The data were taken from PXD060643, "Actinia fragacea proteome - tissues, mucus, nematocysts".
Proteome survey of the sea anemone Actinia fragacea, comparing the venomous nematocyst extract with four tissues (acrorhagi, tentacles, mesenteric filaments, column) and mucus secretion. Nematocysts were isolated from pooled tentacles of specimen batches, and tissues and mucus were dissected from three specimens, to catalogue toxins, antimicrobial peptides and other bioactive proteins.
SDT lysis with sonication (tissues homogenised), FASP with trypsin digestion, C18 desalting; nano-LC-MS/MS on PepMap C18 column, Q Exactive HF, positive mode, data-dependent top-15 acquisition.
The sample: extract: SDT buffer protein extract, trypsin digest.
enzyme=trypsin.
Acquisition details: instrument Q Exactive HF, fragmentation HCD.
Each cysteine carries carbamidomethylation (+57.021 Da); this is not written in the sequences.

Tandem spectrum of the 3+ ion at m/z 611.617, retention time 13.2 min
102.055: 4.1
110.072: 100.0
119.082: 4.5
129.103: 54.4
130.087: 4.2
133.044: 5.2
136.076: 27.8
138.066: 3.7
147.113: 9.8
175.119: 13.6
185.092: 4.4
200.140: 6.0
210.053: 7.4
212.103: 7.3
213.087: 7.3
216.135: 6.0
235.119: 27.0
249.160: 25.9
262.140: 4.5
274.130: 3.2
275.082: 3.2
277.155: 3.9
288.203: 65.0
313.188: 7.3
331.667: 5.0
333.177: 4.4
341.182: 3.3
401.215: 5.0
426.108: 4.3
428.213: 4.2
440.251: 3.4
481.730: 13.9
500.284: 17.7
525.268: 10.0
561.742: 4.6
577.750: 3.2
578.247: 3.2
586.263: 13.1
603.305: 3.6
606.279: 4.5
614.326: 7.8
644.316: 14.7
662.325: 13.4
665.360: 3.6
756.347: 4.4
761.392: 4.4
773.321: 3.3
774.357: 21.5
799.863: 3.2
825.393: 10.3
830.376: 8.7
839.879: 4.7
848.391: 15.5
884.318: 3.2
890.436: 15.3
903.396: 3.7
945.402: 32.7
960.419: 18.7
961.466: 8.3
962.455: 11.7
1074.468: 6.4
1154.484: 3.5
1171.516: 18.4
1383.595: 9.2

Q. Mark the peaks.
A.
175.119: y1
288.203: y2
500.284: y4
614.326: y5
774.357: y6
903.396: y7
960.419: y8
1074.468: y9
1171.516: y10
586.263: y10++
1383.595: y12
756.347: y13++
799.863: y14++
848.391: y15++
235.119: b2
662.325: b6
331.667: b6++
773.321: b14++
1154.484: y10-NH3
577.750: y10-NH3++
839.879: y15-NH3++
644.316: b6-H2O
428.213: b8-H2O++
185.092: internal-PS
212.103: internal-PN
213.087: internal-PD
216.135: internal-SK
275.082: internal-CN
313.188: internal-PSK
341.182: internal-KPD
525.268: internal-PSKPD
102.055: Imm-E
110.072: Imm-H
133.044: Imm-C(cam)
578.247: y10-NH3++ isotope

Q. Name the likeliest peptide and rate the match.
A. HPSKPDPNGECNPDLR (almost certain)

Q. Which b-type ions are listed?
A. b2, b6 and b14.

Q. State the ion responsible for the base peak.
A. The ion at m/z 110.072 is Imm-H, corresponding to the immonium ion of histidine.